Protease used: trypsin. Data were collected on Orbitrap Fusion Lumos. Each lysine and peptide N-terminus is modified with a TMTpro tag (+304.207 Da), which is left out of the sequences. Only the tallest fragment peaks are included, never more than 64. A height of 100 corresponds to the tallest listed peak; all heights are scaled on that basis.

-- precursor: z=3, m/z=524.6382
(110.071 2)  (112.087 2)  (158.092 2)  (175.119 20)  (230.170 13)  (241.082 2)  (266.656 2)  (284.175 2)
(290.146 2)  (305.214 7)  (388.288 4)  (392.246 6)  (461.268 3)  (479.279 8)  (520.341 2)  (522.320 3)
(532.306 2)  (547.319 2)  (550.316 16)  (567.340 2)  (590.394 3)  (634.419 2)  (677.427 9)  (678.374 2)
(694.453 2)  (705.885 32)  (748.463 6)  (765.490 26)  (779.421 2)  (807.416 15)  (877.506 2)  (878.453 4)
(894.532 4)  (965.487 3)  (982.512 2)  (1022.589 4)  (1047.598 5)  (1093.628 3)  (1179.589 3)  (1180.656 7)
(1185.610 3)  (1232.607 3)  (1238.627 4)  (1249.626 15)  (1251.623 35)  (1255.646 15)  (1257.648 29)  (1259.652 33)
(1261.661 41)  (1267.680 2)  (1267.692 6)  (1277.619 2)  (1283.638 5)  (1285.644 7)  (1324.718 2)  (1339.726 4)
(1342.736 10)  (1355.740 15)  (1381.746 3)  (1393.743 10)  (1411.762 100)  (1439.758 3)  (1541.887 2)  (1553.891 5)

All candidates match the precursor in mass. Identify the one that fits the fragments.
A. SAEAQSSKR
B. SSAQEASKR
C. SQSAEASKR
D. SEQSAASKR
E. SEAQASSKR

B

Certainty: high
Ion assignments: imm R-NH3 112.087, y1-NH3 158.092, y1 175.119, whole tag 305.214, b1 392.246, b2-H2O 461.268, b2 479.279, a3 522.320, b3-H2O 532.306, y7^2 547.319, b3 550.316, y2-NH3 590.394, y3-NH3 677.427, b4 678.374, y3 694.453, y4-NH3 748.463, y4 765.490, a5 779.421, b5 807.416, y5-NH3 877.506, b6 878.453, y5 894.532, b7 965.487, y6 1022.589, y7 1093.628, y8 1180.656